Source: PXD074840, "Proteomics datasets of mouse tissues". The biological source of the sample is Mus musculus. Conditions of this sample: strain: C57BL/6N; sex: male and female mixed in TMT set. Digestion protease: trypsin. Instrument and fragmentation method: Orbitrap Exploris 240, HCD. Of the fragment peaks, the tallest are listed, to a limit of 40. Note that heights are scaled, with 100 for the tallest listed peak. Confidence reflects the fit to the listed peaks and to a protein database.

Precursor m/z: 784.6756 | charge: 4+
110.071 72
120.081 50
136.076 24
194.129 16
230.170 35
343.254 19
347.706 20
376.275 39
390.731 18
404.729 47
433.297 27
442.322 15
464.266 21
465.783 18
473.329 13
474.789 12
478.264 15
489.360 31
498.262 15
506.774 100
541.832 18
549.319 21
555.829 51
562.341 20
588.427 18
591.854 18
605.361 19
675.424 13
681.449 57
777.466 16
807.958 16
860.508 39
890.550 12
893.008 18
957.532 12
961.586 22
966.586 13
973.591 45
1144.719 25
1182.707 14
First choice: [+229.1629]-IPVTDEEQTNVPYIYAIGDILEGK[+229.1629], probability 0.60
Precursor neutral mass: 3134.673 Da
Fragment annotation:
m/z 376.275: y1
m/z 433.297: y2
m/z 562.341: y3
m/z 675.424: y4
m/z 343.254: b1
m/z 136.076: immonium Y
m/z 230.170: tag ion
Probably co-isolated: [+229.1629]-LFLEQIHVLENSLVLK[+229.1629] (3+, m/z 785.15): y2 489.360, y3 588.427, b5 860.508, b6 973.591, y8 1144.719